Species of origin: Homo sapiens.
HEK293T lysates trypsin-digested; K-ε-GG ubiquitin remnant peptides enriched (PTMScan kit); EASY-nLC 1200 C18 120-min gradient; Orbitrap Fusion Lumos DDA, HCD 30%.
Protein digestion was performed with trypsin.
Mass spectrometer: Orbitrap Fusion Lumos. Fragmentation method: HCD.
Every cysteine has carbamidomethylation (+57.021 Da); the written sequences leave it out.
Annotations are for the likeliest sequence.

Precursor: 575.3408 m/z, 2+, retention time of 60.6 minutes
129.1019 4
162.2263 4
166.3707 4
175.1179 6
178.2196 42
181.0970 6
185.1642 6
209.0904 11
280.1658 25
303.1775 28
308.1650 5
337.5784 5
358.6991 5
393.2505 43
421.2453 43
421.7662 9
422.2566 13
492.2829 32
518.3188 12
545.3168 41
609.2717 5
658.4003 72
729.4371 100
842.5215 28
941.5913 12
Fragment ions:
- y6, 729.4371
- y5, 658.4003
- a4, 393.2505
- b4, 421.2453
- y4, 545.3168
- b5, 492.2829
- y3, 303.1775
- y7, 842.5215
- a3, 280.1658
- y8, 941.5913
- b2, 209.0904
- y7^2, 421.7662
- y1, 175.1179
- a2, 181.0970
Leading candidate: [Gln->pyro-Glu]-QPVLAIK[GG]GAR
Confidence: confident, 99%
Elemental formula: C51H88N16O14 | Precursor error: +0.4 ppm | Share of listed intensity explained: 81% | Backbone bonds with an ion: 7 of 9 | Source protein: Replication protein A 70 kDa DNA-binding subunit (RPA1, P27694) | Location: 373-382 | Neutral mass: 1148.667 Da | Order not shown by the fragments: Q1-P2, G8-A9